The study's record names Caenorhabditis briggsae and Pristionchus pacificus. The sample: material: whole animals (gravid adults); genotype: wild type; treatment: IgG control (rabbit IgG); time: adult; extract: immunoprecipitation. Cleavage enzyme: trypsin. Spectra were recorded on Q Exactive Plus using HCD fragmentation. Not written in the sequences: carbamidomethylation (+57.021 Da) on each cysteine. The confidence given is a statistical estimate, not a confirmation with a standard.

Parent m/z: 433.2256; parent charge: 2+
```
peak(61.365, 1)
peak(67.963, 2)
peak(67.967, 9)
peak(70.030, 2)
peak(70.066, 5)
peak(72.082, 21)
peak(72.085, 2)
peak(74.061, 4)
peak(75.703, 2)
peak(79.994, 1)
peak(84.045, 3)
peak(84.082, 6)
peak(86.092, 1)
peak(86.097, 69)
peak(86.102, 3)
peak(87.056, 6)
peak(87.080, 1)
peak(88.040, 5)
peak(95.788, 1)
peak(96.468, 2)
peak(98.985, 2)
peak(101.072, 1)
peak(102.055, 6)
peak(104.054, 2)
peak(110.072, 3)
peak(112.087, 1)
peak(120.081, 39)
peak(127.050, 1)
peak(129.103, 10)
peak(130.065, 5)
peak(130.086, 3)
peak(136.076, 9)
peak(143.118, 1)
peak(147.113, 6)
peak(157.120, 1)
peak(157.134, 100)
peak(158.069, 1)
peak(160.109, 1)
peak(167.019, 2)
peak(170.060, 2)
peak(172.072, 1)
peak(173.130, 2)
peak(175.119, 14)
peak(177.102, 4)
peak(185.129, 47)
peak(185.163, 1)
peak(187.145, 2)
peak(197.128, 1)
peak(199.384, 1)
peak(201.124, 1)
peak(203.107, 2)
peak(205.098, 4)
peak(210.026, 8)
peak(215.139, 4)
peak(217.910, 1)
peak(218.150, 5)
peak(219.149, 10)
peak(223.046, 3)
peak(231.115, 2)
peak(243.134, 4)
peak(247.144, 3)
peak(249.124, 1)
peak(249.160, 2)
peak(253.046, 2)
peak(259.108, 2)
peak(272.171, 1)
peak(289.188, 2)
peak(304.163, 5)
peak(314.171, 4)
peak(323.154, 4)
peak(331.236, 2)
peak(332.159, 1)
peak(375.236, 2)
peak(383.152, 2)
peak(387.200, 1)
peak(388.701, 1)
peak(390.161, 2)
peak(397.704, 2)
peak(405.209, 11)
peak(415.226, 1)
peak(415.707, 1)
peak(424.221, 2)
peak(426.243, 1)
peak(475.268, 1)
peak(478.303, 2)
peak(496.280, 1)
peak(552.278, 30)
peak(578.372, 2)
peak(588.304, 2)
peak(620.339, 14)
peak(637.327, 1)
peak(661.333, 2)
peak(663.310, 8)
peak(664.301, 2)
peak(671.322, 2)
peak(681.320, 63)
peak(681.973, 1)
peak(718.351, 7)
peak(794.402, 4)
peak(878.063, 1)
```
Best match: ALEFTER [99%]
Modified residues: none
Elemental formula: C38H60N10O13
Monoisotopic mass: 864.4341 Da
Error: +2.9 ppm
Matched intensity: 65%
Backbone bonds with an ion: 6 of 6
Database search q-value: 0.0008
What each peak is: {"a2+": 157.134, "imm L/I": 86.097, "y5+": 681.320, "b2+": 185.129, "imm F": 120.081, "y4+": 552.278, "y1+": 175.119, "y3+": 405.209, "y5-H2O+": 663.310, "imm E": 102.055, "y2+": 304.163, "imm T": 74.061, "internal LE-CO": 215.139, "internal LE": 243.134, "b3+": 314.171, "y6+": 794.402, "imm E-H2O": 84.045, "internal FT-H2O": 231.115, "y6++": 397.704, "precursor-H2O++": 424.221, "internal FT": 249.124, "y5-H2O++": 332.159, "y6-H2O++": 388.701, "y3-H2O+": 387.200, "imm R-NH3": 112.087}
Likely interfering peptide: FGGEWAAK, 2+, precursor 433.21. Ions: y1+ 147.113, b2+ 205.098, y2+ 218.150, y3+ 289.188, y4+ 475.268, y6+ 661.333, y7+ 718.351